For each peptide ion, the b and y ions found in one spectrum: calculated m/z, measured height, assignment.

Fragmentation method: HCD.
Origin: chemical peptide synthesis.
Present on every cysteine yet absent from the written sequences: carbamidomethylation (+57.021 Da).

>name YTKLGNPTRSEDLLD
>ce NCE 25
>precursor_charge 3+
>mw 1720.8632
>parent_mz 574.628
#mz, norm. int., ion
134.045, 18, y1
247.129, 10, y2
265.118, 2, b2
681.836, 34, b12 2+
729.383, 9, y13 2+
738.378, 100, b13 2+
794.920, 21, b14 2+
$$$$

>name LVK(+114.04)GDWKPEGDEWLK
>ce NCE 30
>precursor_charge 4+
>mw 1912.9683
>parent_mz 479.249
#mz, norm. int., ion
147.113, 46, y1
213.160, 36, b2
228.152, 9, b3 2+
256.663, 9, b4 2+
260.197, 25, y2
314.177, 2, b5 2+
446.276, 25, y3
455.298, 4, b3
487.235, 72, y8 2+
512.319, 5, b4
551.282, 20, y9 2+
567.946, 52, y13 3+
575.319, 27, y4
584.311, 3, b9 2+
600.969, 27, y14 3+
644.322, 31, y10 2+
690.346, 3, y5
701.836, 9, y11 2+
730.346, 65, y12 2+
747.367, 24, y6
851.415, 5, y13 2+
876.410, 10, y7
973.463, 100, y8
1101.557, 3, y9
$$$$

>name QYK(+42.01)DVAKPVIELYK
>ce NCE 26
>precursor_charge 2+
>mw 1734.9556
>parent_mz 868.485
#mz, norm. int., ion
147.113, 43, y1
310.176, 52, y2
423.260, 19, y3
462.235, 21, b3
577.262, 21, b4
676.330, 12, b5
722.924, 44, y12 2+
747.367, 44, b6
804.456, 24, y13 2+
861.508, 100, y7
989.603, 39, y8
1060.640, 58, y9
1159.708, 23, y10
1274.735, 43, y11
$$$$

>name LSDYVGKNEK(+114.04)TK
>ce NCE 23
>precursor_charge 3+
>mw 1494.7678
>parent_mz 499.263
#mz, norm. int., ion
201.123, 14, b2
248.160, 1, y2
316.150, 3, b3
459.754, 8, y7 2+
479.214, 1, b4
490.298, 1, y3
509.288, 11, y8 2+
578.282, 1, b5
590.820, 14, y9 2+
648.333, 78, y10 2+
691.849, 100, y11 2+
733.384, 2, y5
918.500, 1, y7
$$$$

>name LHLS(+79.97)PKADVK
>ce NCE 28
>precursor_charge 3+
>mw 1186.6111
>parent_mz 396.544
#mz, norm. int., ion
147.113, 38, y1
246.181, 100, y2
251.150, 63, b2
329.200, 29, y6 2+
361.208, 2, y3
378.694, 2, b6 2+
432.245, 15, y4
469.241, 3, y8 2+
471.726, 20, b8 2+
531.233, 3, b4
537.771, 15, y9 2+
560.340, 7, y5
657.393, 5, y6
756.380, 1, b6
824.391, 1, y7
942.444, 2, b8
$$$$

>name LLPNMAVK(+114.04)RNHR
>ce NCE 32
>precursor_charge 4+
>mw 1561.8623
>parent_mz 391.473
#mz, norm. int., ion
175.119, 34, y1
227.175, 12, b2
312.178, 4, y2
426.221, 5, y3
446.239, 6, y10 3+
462.268, 16, y6 2+
497.786, 28, y7 2+
563.307, 51, y8 2+
620.328, 100, y9 2+
668.854, 6, y10 2+
$$$$